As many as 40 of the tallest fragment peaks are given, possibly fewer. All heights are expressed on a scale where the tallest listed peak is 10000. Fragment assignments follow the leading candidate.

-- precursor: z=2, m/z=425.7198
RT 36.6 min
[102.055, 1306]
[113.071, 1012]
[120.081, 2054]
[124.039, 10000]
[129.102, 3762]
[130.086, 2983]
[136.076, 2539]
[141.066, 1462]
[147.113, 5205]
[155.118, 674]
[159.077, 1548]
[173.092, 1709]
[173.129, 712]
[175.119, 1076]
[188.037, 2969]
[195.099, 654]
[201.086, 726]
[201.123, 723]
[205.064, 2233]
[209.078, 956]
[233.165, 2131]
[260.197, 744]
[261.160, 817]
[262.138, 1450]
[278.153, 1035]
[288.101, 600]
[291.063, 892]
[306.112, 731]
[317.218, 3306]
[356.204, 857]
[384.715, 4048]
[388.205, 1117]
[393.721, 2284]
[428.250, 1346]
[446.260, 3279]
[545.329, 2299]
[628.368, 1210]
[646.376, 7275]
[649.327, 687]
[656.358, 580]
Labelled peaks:
mz,ion
102.055,imm. E
129.102,y1-H2O
130.086,y1-NH3
141.066,b2-CH4SO
147.113,y1
205.064,b2
260.197,y2
288.101,b3-H2O
306.112,b3
317.218,y3
388.205,y7-H2O²⁺
393.721,prec-CH4SO²⁺
428.250,y4-H2O
446.260,y4
545.329,y5
628.368,y6-H2O
646.376,y6
Candidate peptides:
- GM[Oxidation]TVEGLK (0.99)
Modifications: oxidation on M2 | Molecular formula: C35H63N9O13S | Error: -1.8 ppm | From protein: Bifunctional glutamate/proline--tRNA ligase (Eprs1, Q8CGC7) | Organism: Mus musculus | Neutral mass: 849.425 Da | Order not shown by the fragments: G1-M2

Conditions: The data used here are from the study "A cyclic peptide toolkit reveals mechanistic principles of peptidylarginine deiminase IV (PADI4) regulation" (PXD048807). Sample species: Mus musculus. Protein cleavage by trypsin. Instrument and fragmentation method: Q Exactive, HCD.